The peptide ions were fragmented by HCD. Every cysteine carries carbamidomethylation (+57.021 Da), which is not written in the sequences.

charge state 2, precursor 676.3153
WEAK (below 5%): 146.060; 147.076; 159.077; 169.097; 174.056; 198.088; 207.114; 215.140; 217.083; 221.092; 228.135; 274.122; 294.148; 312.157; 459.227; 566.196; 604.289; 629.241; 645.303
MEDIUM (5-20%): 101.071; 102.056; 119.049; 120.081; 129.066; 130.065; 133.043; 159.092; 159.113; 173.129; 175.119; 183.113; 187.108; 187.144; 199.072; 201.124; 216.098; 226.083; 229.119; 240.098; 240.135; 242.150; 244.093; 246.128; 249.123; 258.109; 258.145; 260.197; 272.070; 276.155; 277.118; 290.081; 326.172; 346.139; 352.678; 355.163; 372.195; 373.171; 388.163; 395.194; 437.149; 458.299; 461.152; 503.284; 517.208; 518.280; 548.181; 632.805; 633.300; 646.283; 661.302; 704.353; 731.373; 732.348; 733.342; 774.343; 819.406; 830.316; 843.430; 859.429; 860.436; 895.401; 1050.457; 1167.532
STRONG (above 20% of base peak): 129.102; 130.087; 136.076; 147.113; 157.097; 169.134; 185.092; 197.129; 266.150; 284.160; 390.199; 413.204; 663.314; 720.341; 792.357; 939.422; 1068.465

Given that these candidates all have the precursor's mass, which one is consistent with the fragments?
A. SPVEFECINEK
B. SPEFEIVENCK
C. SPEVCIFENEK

A. Series b and y, matched ions: 13 for A, 4 for B and 8 for C.

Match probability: 99%
Assignments: 102.056 imm E | 120.081 imm F | 129.102 y1-H2O | 130.087 y1-NH3 | 133.043 imm C(cam) | 147.113 y1 | 157.097 a2 | 169.134 internal-PV-CO | 185.092 b2 | 197.129 internal-PV | 201.124 internal-VE-CO | 216.098 internal-NE-CO | 226.083 internal-NE-H2O | 228.135 internal-IN | 229.119 internal-VE | 244.093 internal-NE | 246.128 internal-CI-CO | 249.123 internal-EF-CO | 258.145 y2-H2O | 266.150 b3-H2O | 272.070 internal-EC-H2O | 274.122 internal-CI | 276.155 y2 | 277.118 internal-EF | 284.160 b3 | 290.081 internal-EC | 326.172 internal-PVE | 373.171 y3-NH3 | 388.163 y6-NH3^2+ | 390.199 y3 | 395.194 b4-H2O | 413.204 b4 | 437.149 internal-FEC | 503.284 y4 | 517.208 internal-ECIN | 632.805 y10^2+ | 645.303 y5-H2O | 646.283 y5-NH3 | 663.314 y5 | 774.343 y6-H2O | 792.357 y6 | 939.422 y7 | 1050.457 y8-H2O | 1068.465 y8 | 1167.532 y9